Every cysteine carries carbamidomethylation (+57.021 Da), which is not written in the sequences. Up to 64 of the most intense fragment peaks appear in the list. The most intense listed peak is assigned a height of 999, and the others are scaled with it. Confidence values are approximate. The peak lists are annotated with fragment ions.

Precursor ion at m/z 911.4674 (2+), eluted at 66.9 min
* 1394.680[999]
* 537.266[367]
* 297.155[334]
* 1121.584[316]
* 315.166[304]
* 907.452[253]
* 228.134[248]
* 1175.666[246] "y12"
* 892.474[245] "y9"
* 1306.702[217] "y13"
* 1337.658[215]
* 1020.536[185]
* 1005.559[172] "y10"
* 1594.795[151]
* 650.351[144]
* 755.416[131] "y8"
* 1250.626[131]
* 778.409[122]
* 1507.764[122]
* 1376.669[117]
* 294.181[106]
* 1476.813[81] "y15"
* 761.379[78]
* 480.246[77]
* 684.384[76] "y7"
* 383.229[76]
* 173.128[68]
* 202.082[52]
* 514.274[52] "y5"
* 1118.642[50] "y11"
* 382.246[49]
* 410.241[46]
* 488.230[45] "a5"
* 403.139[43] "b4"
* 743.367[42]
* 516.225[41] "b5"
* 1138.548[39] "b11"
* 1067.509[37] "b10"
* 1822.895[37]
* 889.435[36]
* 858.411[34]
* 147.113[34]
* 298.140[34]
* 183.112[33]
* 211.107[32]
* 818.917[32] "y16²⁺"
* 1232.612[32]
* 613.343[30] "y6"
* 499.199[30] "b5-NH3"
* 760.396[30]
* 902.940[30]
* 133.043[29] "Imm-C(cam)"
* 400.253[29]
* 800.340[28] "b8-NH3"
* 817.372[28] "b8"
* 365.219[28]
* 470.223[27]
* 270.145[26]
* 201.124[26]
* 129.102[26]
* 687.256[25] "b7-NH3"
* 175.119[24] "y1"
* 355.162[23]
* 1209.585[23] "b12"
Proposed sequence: NACGLMGLLHAAVNGPAR
Confidence: firm
Modifications: only the fixed ones
Monoisotopic mass: 1820.9138 Da
Explained intensity: 25%
Source protein: Ubiquitin carboxyl-terminal hydrolase (SMACR_00977, A0A8S8ZP99)
Residues: 110-127
Precursor neutral mass: 1820.920 Da
Residues whose order the peaks leave open: N1-A2, N14-A17
Likely co-fragmented peptide: INSIGSETLEQIGGEFK (2+, m/z 911.47): y1 147.113, b2 228.134, y2 294.181, b3 315.166, y4 480.246, y5 537.266, y6 650.351, y7 778.409, y8 907.452, y9 1020.536, y10 1121.584, y11 1250.626, y12 1337.658, y13 1394.680, y14 1507.764, y15 1594.795

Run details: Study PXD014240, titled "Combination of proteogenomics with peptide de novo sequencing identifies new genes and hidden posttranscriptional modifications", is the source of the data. The origin of the sample is Sordaria macrospora. Peptides were generated by digestion with trypsin.